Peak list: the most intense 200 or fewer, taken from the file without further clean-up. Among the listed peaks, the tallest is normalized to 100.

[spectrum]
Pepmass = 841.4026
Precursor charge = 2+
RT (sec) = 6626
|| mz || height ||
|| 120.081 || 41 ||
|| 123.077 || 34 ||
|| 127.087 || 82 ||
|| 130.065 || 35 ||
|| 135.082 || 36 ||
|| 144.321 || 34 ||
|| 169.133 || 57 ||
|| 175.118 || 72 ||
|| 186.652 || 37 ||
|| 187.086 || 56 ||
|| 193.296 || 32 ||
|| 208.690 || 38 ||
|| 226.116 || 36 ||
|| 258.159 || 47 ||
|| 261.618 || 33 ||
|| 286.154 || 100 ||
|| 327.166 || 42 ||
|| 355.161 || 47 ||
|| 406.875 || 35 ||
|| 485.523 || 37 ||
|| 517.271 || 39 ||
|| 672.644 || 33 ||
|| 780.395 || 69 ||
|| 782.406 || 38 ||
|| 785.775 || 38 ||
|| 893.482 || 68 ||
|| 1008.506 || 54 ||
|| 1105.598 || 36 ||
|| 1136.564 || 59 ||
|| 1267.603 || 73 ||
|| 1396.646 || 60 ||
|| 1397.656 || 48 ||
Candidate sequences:
1) VWEMQDLSFQTAAR | firm
PTMs: none
Error: -1.4 ppm
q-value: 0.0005
Protein's organism: Sparus aurata
Neutral mass: 1680.791 Da
Annotation:
Imm-F: 120.081
y1: 175.118
a2: 258.159
b2: 286.154
y7: 780.395
y8: 893.482
y9: 1008.506
y10: 1136.564
y11: 1267.603
y12: 1396.646
y12 isotope: 1397.656

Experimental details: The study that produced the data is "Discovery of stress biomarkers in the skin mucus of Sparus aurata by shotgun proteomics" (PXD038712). The sample is from Sparus aurata. Recorded for this sample: material: skin mucus; treatment: hypoxia. Proteolysis: trypsin. Which instrument? Q Exactive.